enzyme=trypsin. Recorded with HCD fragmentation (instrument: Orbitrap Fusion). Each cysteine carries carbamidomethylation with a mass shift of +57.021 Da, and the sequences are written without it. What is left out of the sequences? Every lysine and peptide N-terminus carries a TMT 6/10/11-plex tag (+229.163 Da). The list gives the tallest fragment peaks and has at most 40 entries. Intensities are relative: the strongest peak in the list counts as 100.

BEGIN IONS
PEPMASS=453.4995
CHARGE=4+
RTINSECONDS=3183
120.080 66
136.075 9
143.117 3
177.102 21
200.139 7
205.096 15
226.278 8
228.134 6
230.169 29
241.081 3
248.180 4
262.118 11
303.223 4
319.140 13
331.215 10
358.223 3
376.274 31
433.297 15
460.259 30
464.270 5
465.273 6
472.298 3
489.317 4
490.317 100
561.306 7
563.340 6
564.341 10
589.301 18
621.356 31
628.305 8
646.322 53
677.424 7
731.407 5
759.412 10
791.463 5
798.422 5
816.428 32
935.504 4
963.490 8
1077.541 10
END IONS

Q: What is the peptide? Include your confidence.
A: TEEGLGFNIMGGK (0.99)

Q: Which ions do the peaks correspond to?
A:
- 376.274: y1 +K
- 433.297: y2 +G
- 490.317: y3 +G
- 621.356: y4 +M
- 331.215: b1 +T
- 460.259: b2 +E
- 589.301: b3 +E
- 646.322: b4 +G
- 759.412: b5 +L
- 816.428: b6 +G
- 963.490: b7 +F
- 1077.541: b8 +N
- 628.305: b4-H2O
- 798.422: b6-H2O
- 303.223: a1
- 561.306: a3
- 731.407: a5
- 935.504: a7
- 177.102: internal-GF-CO
- 200.139: internal-NI-CO
- 205.096: internal-GF
- 228.134: internal-NI
- 262.118: internal-FN
- 319.140: internal-GFN
- 120.080: immonium F
- 230.169: whole tag